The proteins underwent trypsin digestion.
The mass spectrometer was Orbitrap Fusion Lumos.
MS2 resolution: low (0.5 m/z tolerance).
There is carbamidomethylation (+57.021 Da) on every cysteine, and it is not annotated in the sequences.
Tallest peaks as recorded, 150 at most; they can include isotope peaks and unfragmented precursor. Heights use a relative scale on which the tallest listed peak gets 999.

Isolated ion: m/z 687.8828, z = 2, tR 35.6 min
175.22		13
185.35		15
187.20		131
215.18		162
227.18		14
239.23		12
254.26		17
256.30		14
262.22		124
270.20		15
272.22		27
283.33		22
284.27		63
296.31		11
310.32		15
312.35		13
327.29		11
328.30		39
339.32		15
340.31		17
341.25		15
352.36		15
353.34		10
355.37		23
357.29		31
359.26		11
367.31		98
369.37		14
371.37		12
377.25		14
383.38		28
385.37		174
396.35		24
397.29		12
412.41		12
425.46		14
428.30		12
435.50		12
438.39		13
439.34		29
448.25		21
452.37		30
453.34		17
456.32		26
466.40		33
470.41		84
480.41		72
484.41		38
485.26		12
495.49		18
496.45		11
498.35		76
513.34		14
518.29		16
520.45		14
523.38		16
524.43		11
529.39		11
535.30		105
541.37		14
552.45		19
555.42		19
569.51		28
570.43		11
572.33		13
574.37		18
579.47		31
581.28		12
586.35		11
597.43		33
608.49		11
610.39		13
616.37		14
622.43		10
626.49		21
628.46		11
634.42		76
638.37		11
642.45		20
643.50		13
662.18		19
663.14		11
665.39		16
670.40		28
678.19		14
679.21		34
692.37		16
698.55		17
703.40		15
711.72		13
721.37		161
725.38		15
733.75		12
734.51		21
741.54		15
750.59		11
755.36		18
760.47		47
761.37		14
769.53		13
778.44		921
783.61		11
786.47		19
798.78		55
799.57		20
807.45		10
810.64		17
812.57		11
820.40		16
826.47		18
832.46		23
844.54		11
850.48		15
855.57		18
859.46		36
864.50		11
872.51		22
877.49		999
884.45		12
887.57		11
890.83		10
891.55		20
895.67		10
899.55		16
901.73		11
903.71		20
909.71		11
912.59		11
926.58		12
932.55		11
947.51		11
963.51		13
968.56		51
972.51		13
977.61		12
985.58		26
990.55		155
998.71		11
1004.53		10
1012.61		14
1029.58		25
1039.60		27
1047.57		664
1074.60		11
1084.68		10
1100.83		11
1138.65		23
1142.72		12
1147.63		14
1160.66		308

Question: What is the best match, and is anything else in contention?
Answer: TLLGIVGSVSADSR, probability 99%

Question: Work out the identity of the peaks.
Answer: 187.20 -> a2; 215.18 -> b2; 262.22 -> y2; 328.30 -> b3; 357.29 -> a4; 367.31 -> b4-H2O; 385.37 -> b4; 439.34 -> y9 2+; 448.25 -> y4; 470.41 -> a5; 480.41 -> b5-H2O; 498.35 -> b5; 535.30 -> y5; 569.51 -> a6; 579.47 -> b6-H2O; 597.43 -> b6; 626.49 -> a7; 634.42 -> y6; 721.37 -> y7; 760.47 -> y8-H2O; 761.37 -> y8-H2O iso1; 778.44 -> y8; 859.46 -> y9-H2O; 877.49 -> y9; 990.55 -> y10; 1029.58 -> y11-H2O; 1047.57 -> y11; 1160.66 -> y12

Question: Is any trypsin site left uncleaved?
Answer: No missed sites.

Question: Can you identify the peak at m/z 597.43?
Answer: That's b6 at m/z 597.43, in other words the first 6 residues (TLLGIV), charge 1+.

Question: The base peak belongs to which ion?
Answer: The peak at m/z 877.49 is the ion y9, which here means the last 9 residues (VGSVSADSR), charge 1+.